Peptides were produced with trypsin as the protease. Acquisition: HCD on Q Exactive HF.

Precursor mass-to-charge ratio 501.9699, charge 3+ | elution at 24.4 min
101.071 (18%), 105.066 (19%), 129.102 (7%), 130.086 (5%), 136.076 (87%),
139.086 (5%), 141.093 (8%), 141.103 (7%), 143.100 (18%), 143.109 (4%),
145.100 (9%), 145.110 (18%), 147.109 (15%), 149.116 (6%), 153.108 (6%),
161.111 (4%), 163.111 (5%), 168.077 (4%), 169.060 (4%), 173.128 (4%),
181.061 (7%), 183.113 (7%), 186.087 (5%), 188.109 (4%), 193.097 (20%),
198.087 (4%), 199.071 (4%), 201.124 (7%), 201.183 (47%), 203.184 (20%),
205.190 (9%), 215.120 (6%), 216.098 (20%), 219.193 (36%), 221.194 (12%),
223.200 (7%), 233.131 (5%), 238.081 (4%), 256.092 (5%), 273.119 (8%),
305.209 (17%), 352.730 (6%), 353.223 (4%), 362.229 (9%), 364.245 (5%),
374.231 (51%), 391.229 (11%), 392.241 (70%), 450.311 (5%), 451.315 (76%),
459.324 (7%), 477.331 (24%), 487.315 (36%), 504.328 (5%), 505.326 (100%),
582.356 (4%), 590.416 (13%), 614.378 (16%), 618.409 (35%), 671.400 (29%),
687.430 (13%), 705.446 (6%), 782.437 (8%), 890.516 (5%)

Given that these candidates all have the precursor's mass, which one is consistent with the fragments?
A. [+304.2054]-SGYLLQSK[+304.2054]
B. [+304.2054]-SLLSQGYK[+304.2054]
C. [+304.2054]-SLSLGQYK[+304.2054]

[+304.2054]-SLLSQGYK[+304.2054], option B. The b and y ions that match come to 2 for A, 8 for B and 6 for C.

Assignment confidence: 99%
Identified fragments: 451.32 y1; 614.38 y2; 671.40 y3; 392.24 b1; 505.33 b2; 618.41 b3; 705.45 b4; 890.52 b6; 782.44 y4-NH3; 487.32 b2-H2O; 687.43 b4-H2O; 364.25 a1; 477.33 a2; 590.42 a3; 173.13 internal LS-CO; 183.11 internal LS-H2O; 186.09 internal QG; 198.09 internal SQ-H2O; 201.12 internal LS; 216.10 internal SQ; 273.12 internal SQG; 101.07 immonium Q; 136.08 immonium Y; 305.21 whole tag